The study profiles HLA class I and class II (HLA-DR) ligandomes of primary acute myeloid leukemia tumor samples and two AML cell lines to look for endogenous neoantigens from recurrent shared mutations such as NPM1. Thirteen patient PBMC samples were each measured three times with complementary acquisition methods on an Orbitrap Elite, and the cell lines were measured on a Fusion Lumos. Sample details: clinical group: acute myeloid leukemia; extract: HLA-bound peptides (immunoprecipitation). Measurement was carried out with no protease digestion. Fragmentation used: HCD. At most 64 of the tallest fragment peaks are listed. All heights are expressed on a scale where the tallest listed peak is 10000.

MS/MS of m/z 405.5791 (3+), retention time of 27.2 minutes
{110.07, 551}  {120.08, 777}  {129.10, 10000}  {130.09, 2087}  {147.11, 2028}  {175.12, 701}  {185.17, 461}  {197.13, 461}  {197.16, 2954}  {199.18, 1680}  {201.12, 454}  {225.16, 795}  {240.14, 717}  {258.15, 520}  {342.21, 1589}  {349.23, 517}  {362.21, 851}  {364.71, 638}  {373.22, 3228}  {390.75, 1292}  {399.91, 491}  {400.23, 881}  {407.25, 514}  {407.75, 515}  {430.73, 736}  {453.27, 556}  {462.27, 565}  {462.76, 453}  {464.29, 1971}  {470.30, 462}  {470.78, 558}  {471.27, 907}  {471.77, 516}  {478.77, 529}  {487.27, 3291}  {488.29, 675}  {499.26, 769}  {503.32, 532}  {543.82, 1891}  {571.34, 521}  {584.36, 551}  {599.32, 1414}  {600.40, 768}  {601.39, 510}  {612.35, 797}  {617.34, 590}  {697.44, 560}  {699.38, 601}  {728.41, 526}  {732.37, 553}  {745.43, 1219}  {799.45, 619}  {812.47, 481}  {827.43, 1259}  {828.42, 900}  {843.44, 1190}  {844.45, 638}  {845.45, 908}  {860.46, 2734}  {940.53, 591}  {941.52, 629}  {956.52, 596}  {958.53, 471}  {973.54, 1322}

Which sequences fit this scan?
KILDNRISQK
Estimated confidence: near certain

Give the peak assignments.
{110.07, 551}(unknown)  {120.08, 777}(unknown)  {129.10, 10000}(y(1)-H2O)  {130.09, 2087}(y(1)-NH3)  {147.11, 2028}(y(1))  {175.12, 701}(unknown)  {185.17, 461}(unknown)  {197.13, 461}(unknown)  {197.16, 2954}(unknown)  {199.18, 1680}(unknown)  {201.12, 454}(unknown)  {225.16, 795}(b(2)-NH3)  {240.14, 717}(unknown)  {258.15, 520}(y(2)-NH3)  {342.21, 1589}(unknown)  {349.23, 517}(unknown)  {362.21, 851}(y(3))  {364.71, 638}(y(6)-NH3++)  {373.22, 3228}(y(6)++)  {390.75, 1292}(unknown)  {399.91, 491}(parent-NH3+++)  {400.23, 881}(unknown)  {407.25, 514}(unknown)  {407.75, 515}(unknown)  {430.73, 736}(y(7)++)  {453.27, 556}(b(4)-NH3)  {462.27, 565}(b(8)-NH3++)  {462.76, 453}(unknown)  {464.29, 1971}(unknown)  {470.30, 462}(b(4))  {470.78, 558}(b(8)++)  {471.27, 907}(NRIS internal)  {471.77, 516}(unknown)  {478.77, 529}(y(8)-NH3++)  {487.27, 3291}(y(8)++)  {488.29, 675}(unknown)  {499.26, 769}(LDNR internal)  {503.32, 532}(unknown)  {543.82, 1891}(y(9)++)  {571.34, 521}(unknown)  {584.36, 551}(unknown)  {599.32, 1414}(unknown)  {600.40, 768}(unknown)  {601.39, 510}(unknown)  {612.35, 797}(unknown)  {617.34, 590}(unknown)  {697.44, 560}(unknown)  {699.38, 601}(unknown)  {728.41, 526}(unknown)  {732.37, 553}(unknown)  {745.43, 1219}(y(6))  {799.45, 619}(unknown)  {812.47, 481}(unknown)  {827.43, 1259}(unknown)  {828.42, 900}(unknown)  {843.44, 1190}(y(7)-NH3)  {844.45, 638}(unknown)  {845.45, 908}(unknown)  {860.46, 2734}(y(7))  {940.53, 591}(unknown)  {941.52, 629}(unknown)  {956.52, 596}(y(8)-NH3)  {958.53, 471}(unknown)  {973.54, 1322}(y(8))

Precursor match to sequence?
m/z calculated: 405.5787. Resulting error: +1.0 ppm.

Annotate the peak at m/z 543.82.
That peak, m/z 543.82, is y(9)++: the last 9 residues (ILDNRISQK), charge 2+.